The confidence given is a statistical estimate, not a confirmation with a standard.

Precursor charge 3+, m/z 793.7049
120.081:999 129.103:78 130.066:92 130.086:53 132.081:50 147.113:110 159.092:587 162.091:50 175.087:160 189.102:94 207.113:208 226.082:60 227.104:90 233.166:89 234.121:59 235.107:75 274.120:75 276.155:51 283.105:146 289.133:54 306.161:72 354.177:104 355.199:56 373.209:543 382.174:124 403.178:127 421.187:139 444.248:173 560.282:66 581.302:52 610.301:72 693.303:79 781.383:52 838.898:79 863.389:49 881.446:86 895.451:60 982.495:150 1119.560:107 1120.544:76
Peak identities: no ion series assigned
Peptide call: unknown

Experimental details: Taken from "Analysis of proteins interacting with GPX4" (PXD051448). Species of origin: Homo sapiens. Conditions of this sample: strain: A375; material: cell lysate; genotype: overexpression of Flag-GPX4; extract: anti-Flag immunoprecipitation. Proteins were proteolysed with trypsin. Spectra were acquired by HCD fragmentation; the instrument was LTQ Orbitrap.